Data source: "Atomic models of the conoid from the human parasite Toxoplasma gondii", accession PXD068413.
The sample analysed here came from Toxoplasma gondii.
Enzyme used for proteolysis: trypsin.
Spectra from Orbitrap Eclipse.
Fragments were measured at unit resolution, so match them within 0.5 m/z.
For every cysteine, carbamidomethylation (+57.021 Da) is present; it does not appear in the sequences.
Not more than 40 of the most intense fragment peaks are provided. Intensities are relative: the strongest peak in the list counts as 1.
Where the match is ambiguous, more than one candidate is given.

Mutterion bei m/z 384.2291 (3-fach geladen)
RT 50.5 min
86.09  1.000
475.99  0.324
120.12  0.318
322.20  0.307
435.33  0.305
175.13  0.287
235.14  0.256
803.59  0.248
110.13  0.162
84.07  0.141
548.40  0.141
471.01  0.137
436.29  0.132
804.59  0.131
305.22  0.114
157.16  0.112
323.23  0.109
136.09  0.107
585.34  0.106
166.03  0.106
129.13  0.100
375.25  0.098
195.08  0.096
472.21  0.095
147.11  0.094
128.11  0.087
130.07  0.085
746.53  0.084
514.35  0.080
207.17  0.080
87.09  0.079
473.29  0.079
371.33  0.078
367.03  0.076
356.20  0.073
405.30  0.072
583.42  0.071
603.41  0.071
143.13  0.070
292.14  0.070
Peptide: IPHGPTLIFR
Match confidence: very high, 99%
Modifications: none
Backbone bonds with an ion: 7 of 9
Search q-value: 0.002
From protein: Brix domain-containing protein (TGME49_222000, S8GJK5)
Residues: 304-313
Taxon: Toxoplasma gondii
Precursor neutral mass: 1149.665 Da
Residues the ladder does not order: I1-P2, P5-T6
Matched peaks: 86.09 is imm L/I, 110.13 is imm H, 120.12 is imm F, 157.16 is y1-H2O, 175.13 is y1, 305.22 is y2-NH3, 322.20 is y2, 405.30 is b4, 435.33 is y3, 471.01 is y8²⁺, 548.40 is y4, 585.34 is b6-H2O, 603.41 is b6, 746.53 is y6, 803.59 is y7, 804.59 is y7 M+1